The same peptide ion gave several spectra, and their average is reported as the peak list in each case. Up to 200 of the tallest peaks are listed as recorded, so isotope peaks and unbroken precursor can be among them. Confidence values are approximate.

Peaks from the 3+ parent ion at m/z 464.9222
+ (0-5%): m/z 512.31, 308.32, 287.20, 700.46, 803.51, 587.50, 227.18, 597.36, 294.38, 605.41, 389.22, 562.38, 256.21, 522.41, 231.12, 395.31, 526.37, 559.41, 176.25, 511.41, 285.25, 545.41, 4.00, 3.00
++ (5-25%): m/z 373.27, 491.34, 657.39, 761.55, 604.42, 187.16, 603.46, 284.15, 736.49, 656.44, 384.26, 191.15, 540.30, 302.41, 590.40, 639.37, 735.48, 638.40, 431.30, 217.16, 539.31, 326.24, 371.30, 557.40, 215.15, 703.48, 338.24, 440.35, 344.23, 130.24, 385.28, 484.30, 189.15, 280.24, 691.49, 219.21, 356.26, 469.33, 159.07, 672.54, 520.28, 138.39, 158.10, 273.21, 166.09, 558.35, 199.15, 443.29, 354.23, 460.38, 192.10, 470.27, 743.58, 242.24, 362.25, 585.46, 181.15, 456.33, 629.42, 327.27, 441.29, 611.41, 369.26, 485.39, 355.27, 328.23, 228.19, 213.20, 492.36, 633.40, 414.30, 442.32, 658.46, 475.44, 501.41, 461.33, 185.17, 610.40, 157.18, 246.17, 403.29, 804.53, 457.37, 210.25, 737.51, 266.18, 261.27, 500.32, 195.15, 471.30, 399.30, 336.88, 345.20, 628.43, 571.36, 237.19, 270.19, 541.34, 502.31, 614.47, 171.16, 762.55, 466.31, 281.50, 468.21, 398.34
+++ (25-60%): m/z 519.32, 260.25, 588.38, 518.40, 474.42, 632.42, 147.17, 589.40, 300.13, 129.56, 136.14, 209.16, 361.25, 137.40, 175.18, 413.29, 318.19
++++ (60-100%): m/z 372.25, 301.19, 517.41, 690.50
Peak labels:
y1 147.17
y2 260.25
y4 474.42
y5 603.46
y6 690.50
y7 761.55
b2 301.19
b3 372.25
b4 519.32
b5 632.42
b6 703.48
b8++ 460.38
y2-H2O 242.24
y5-H2O 585.46
b3-H2O 354.23
a2 273.21
a3 344.23
a4 491.34
a5 604.42
Imm-Y 136.14
y4 isotope 475.44
b4 isotope 520.28
b5 isotope 633.40
y6 isotope 691.49
y7 isotope 762.55
Suggested sequence: YHAFLASETIIK
Reliability: 99%
Modified residues: none
Intensity explained: 32%
Bond coverage: 9 of 11
Order not fixed by the main ion series: Y1-H2, T9-I10

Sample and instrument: Biological source: Zea mays. Fragmentation method: HCD. Low-resolution MS/MS; allow 0.5 m/z on fragment masses.